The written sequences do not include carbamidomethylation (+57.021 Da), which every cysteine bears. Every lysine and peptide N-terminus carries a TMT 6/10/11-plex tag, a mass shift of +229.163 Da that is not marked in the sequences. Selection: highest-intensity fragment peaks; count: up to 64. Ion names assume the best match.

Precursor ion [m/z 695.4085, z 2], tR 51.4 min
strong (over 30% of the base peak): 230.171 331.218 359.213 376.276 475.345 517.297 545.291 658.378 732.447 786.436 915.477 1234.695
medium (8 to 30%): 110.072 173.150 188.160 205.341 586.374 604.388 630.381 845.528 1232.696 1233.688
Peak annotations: {"y1 +K": 376.276, "y2 +V": 475.345, "y3 +E": 604.388, "y4 +Q": 732.447, "y5 +L": 845.528, "b1 +E": 359.213, "b2 +W": 545.291, "b3 +L": 658.378, "b4 +Q": 786.436, "b5 +E": 915.477, "y3-H2O": 586.374, "a1": 331.218, "a2": 517.297, "a3": 630.381, "tag ion": 230.171}
First choice: EWLQEVK, 0.99
Elemental formula: C59[13C]8H106N12[15N]2O17
Theoretical neutral mass: 1388.8069 Da
Error: -3.2 ppm
Explained intensity: 84%
Bonds covered: 6 of 6
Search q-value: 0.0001
Taxon: Danio rerio
Precursor neutral mass: 1388.802 Da

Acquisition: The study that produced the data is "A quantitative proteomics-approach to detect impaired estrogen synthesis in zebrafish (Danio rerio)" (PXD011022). The sample material stems from Danio rerio. The sample: material: liver; time: 21 days exposure. Enzyme used for proteolysis: trypsin. MS/MS acquired on Q Exactive.